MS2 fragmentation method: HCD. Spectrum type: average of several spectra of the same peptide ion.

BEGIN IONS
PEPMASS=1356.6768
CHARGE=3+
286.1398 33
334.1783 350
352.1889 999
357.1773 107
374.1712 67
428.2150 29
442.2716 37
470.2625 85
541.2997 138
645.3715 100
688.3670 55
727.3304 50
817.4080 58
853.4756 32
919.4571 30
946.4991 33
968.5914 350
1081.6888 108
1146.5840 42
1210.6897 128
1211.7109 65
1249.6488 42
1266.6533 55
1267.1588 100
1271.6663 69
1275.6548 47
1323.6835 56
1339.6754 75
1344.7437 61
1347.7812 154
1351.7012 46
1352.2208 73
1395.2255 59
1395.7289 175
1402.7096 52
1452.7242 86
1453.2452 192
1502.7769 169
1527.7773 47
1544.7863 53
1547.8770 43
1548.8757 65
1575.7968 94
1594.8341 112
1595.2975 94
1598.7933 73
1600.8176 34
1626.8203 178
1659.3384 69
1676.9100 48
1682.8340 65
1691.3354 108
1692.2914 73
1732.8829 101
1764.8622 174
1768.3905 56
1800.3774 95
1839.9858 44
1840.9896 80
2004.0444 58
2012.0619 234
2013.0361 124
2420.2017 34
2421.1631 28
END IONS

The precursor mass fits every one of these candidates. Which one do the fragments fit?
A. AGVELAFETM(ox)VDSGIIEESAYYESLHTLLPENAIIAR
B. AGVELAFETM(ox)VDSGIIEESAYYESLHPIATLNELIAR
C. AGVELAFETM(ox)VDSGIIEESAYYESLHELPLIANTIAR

C

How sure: 99%
Interpreted peaks: 968.5914 y9; 1453.2452 y26 2+ isotope; 1395.7289 y25 2+ isotope; 1347.7812 y12; 541.2997 b6; 1210.6897 y11; 1081.6888 y10; 357.1773 b4; 645.3715 y6; 1267.1588 y22 2+ isotope; 1575.7968 y28 2+; 1452.7242 y26 2+; 470.2625 b5; 1840.9896 y16 isotope; 1352.2208 y24 2+ isotope; 1211.7109 y11 isotope; 1548.8757 y14 isotope; 1395.2255 y25 2+; 817.4080 b8; 1266.6533 y22 2+; 688.3670 b7; 1676.9100 y15; 1351.7012 y24 2+; 1839.9858 y16; 1547.8770 y14; 442.2716 y4-H2O; 286.1398 int. GVE